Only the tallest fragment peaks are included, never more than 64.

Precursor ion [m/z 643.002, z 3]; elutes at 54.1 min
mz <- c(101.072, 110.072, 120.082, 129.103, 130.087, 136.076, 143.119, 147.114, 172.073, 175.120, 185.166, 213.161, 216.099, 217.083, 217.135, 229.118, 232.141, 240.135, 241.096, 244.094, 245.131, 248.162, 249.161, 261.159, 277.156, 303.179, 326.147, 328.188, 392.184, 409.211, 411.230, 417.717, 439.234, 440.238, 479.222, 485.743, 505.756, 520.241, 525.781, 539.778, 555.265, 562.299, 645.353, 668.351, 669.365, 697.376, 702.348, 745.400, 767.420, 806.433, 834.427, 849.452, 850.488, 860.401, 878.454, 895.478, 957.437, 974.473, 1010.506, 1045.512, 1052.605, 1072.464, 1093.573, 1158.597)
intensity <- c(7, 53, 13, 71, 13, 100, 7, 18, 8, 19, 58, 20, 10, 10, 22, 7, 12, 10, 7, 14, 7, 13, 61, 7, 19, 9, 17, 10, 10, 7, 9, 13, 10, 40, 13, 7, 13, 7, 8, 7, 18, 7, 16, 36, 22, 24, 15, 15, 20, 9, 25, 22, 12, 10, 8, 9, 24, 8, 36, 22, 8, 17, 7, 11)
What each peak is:
110.072: immonium H
120.082: immonium F
129.103: y1-18
130.087: y1-17
136.076: immonium Y
147.114: y1
248.162: y2
326.147: int(PNN)
411.230: y3
417.717: b7(2+)
439.234: int(PNNI)
539.778: b9(2+)
702.348: b12(2+)
806.433: a7
834.427: b7
849.452: y7
1093.573: y9
Suggested sequence: ERNPTVHPFPNNIYTK
Match confidence: fairly confident
Modified residues: none; Molecular formula: C87H131N25O25; Matched intensity: 36%; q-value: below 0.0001; From protein: Mitochondrial 37S ribosomal protein MRPS35 (CAALFM_C205300CA, A0A1D8PHE0); Residues: 94-109; Neutral mass: 1925.984 Da; Order not fixed by the main ion series: E1-H7, P8-F9, P10-N12
Probably co-isolated: KLANDWVVEGR, charge 2, m/z 643.85; its peaks: y1 175.120, y2 232.141, y6 745.400, y8 974.473, y9 1045.512, y10 1158.597

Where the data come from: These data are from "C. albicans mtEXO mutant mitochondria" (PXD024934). Species of origin: Candida albicans. Conditions of this sample: material: isolated mitochondria; extract: FASP trypsin digest. Proteolytic enzyme: trypsin. The instrument in this experiment was LTQ Orbitrap Elite; ions were fragmented by HCD.